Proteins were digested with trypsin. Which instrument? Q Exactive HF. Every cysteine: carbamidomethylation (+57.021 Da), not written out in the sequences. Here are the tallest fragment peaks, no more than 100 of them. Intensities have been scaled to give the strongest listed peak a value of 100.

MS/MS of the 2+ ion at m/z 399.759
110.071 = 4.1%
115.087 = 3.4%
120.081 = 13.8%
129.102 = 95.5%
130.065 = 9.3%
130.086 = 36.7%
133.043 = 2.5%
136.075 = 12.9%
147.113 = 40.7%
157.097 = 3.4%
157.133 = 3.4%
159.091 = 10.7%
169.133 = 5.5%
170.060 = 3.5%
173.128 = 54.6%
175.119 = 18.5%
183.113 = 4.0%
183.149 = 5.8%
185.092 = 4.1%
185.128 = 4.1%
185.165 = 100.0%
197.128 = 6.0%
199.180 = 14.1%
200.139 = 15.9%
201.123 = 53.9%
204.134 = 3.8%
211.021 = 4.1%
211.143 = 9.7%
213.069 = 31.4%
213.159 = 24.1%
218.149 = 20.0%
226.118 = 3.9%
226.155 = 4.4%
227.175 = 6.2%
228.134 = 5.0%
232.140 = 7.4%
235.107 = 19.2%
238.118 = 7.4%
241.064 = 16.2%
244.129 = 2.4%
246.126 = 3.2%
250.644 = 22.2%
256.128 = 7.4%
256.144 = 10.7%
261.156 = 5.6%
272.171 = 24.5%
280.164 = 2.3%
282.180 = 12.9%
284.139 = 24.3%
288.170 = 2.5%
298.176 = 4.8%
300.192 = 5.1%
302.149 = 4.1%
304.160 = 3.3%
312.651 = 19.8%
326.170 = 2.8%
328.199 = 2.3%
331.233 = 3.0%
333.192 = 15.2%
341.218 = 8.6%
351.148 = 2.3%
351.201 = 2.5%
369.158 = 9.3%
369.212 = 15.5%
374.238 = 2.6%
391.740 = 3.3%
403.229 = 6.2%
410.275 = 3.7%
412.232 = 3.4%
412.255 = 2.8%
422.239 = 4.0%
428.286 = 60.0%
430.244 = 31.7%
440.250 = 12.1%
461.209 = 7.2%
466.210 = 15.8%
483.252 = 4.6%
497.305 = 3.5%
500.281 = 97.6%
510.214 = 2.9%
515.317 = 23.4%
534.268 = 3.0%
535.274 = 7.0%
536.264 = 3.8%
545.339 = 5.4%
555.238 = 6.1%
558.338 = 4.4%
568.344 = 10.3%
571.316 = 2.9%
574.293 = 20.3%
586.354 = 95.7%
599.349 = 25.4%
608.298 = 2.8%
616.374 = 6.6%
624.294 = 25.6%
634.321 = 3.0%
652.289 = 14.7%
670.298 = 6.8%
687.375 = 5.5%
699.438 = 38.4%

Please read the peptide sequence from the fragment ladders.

The precursor, m/z 399.759 with charge state 2+, has neutral mass 797.503 Da.

For the y series, read from the C-terminus and start from water plus a proton (19.018):
y1 147.113: +128.095 = K
y2 218.149: +71.036 = A
y3 331.233: +113.084 = L/I
y4 428.286: +97.053 = P
y5 515.317: +87.031 = S
y6 586.354: +71.037 = A
y7 699.438: +113.084 = L/I
MH+ minus the last y ion: 99.07 = V

The matched peptide is VLASPLAK, calculated mass 797.501 Da. The ladders do not distinguish L from I.

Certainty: 0.99
Peak identities: 147.113 y1 | 218.149 y2 | 331.233 y3 | 428.286 y4 | 515.317 y5 | 586.354 y6 | 699.438 y7 | 213.159 b2 | 129.102 y1-18 | 130.086 y1-17 | 200.139 y2-18 | 201.123 y2-17 | 410.275 y4-18 | 497.305 y5-18 | 568.344 y6-18 | 341.218 y7-18^2 | 185.165 a2 | 238.118 internal ASP-18 | 256.128 internal ASP | 280.164 internal SPL-18 | 282.180 internal PLA | 298.176 internal SPL | 369.212 internal LASP